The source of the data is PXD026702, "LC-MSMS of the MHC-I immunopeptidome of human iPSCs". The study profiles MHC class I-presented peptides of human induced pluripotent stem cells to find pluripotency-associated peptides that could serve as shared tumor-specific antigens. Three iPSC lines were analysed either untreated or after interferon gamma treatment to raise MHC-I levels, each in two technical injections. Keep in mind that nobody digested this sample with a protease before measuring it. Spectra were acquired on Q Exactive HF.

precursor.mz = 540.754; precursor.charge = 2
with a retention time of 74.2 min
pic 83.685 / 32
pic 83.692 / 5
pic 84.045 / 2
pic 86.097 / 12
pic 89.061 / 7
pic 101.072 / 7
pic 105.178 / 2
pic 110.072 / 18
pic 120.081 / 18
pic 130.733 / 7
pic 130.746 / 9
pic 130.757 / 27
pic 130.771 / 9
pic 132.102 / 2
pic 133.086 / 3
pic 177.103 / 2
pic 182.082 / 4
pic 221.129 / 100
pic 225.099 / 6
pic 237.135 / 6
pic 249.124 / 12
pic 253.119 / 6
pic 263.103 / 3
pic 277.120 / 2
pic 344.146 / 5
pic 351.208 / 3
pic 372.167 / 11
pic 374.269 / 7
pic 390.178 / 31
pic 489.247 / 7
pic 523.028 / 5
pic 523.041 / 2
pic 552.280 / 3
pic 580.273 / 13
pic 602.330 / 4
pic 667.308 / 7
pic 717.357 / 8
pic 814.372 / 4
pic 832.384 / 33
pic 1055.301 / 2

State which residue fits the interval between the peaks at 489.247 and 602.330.
It works out to 113.083, which fits leucine or isoleucine (L/I) (residue mass 113.084).

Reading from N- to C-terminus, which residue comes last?
Residue: phenylalanine (F).

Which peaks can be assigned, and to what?
253.12: y2 +SF, 390.18: y3 +H, 489.25: y4 +V, 602.33: y5 +I, 717.36: y6 +D, 832.38: y7 +D, 249.12: b2 +TF, 372.17: y3-18, 814.37: y7-18, 221.13: a2, 225.10: internal HS, 237.14: internal VH, 263.10: internal FD, 344.15: internal DDI, 86.10: imm(L/I), 110.07: imm(H), 120.08: imm(F)

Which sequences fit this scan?
1. TFDDIVHSF, 0.99

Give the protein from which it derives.
Fatty acid synthase (FASN, P49327), residues 545 to 553.